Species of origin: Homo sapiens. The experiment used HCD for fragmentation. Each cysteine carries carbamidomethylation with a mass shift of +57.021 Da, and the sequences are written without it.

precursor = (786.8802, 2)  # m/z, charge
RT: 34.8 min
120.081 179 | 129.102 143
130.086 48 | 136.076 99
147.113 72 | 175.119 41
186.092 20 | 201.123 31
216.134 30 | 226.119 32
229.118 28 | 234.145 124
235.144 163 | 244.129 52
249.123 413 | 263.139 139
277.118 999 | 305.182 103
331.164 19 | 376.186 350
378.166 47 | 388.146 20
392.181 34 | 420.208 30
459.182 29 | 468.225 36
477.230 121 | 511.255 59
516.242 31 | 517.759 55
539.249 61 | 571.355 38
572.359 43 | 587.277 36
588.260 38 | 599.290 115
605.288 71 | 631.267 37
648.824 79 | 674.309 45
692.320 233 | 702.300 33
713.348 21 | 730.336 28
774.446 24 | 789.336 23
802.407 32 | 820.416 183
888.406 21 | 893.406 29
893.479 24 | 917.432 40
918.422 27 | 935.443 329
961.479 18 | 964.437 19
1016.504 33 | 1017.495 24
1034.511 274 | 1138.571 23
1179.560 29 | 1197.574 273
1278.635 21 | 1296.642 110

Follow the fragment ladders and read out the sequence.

The precursor, m/z 786.8802 with charge state 2+, has neutral mass 1571.746 Da.

Beginning at water plus a proton (19.018), read the y ions from the C-terminus:
y1 147.113: +128.095 = K
y2 234.145: +87.032 = S
y3 305.182: +71.037 = A
y4 420.208: +115.026 = D
y5 477.230: +57.022 = G
y6 605.288: +128.058 = Q
y7 692.320: +87.032 = S
y8 820.416: +128.096 = K
y9 935.443: +115.027 = D
y10 1034.511: +99.068 = V
y11 1197.574: +163.063 = Y
y12 1296.642: +99.068 = V
The gap from the last y ion to the whole peptide (MH+) is 276.11, which corresponds to a mass that would fit E + F

b series, reading in from the N-terminus, initial value a proton (1.007):
b2 277.118: +276.111 = a mass that would fit E + F
b3 376.186: +99.068 = V
b4 539.249: +163.063 = Y

Reading, N- to C-terminus: <gap 276.111>VYVDKSQGDASK (unresolved stretches are given as masses).

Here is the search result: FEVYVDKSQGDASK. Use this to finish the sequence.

276.111: FE, 276.111 by calculation
Its calculated mass is 1571.747 Da, and the precursor gives 1571.746.

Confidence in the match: confident, 99%
What each peak is: immonium F at 120.081 | y1-H2O at 129.102 | y1-NH3 at 130.086 | immonium Y at 136.076 | y1 at 147.113 | EV-CO internal at 201.123 | y2-H2O at 216.134 | EV internal at 229.118 | y2 at 234.145 | VY-CO internal at 235.144 | DK internal at 244.129 | a2 at 249.123 | VY internal at 263.139 | b2 at 277.118 | y3 at 305.182 | b3 at 376.186 | YVD internal at 378.166 | SQGD internal at 388.146 | EVY internal at 392.181 | y4 at 420.208 | y9 2+ at 468.225 | y5 at 477.230 | a4 at 511.255 | y10 2+ at 517.759 | b4 at 539.249 | y6-H2O at 587.277 | y6-NH3 at 588.260 | y11 2+ at 599.290 | y6 at 605.288 | y12 2+ at 648.824 | y7-H2O at 674.309 | y7 at 692.320 | y13 2+ at 713.348 | y8-H2O at 802.407 | y8 at 820.416 | y9-H2O at 917.432 | y9-NH3 at 918.422 | y9 at 935.443 | y10-H2O at 1016.504 | y10 at 1034.511 | y11-H2O at 1179.560 | y11 at 1197.574 | y12-H2O at 1278.635 | y12 at 1296.642